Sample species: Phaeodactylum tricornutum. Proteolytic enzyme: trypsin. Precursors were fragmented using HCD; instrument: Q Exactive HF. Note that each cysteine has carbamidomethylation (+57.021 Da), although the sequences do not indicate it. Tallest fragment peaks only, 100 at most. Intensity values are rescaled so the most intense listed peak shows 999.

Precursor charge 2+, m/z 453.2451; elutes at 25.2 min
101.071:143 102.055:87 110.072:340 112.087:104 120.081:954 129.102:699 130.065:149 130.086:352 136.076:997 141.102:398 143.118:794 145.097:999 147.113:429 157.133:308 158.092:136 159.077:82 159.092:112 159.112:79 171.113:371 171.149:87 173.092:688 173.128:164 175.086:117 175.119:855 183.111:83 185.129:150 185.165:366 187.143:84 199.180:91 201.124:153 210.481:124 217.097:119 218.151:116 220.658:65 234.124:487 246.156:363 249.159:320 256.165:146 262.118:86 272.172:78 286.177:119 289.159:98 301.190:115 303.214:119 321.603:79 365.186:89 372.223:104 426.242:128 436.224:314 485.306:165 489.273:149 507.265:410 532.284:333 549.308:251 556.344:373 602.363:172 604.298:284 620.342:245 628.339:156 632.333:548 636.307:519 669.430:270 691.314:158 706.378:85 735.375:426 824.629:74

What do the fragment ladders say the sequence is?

A precursor at m/z 453.2451 with charge 2+ means a neutral mass of 904.476 Da.

The y series is read from the C-terminus and starts from water plus a proton (19.018):
y1 175.119: +156.101 = R
y2 289.159: +114.040 = N
y3 436.224: +147.065 = F
y4 507.265: +71.041 = A
y5 636.307: +129.042 = E
y6 735.375: +99.068 = V
Going from the last y ion to the whole peptide (MH+): 170.11 = a gap (could be A + V, or G + L/I, in either order)

Combined: {170.11}VEAFNR. These steps give only the mass of each gap.

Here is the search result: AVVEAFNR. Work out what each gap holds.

170.11 = AV (calculated 170.106)
Whole peptide: calculated 904.477 Da, measured 904.476.

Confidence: 0.99
Fragment matches: {"120.08": "F immonium", "175.12": "y1+", "143.12": "a2+", "636.31": "y5+", "735.38": "y6+", "507.27": "y4+", "171.11": "b2+", "436.22": "y3+", "158.09": "y1-NH3+", "112.09": "R-NH3 immonium", "289.16": "y2+", "102.06": "E immonium"}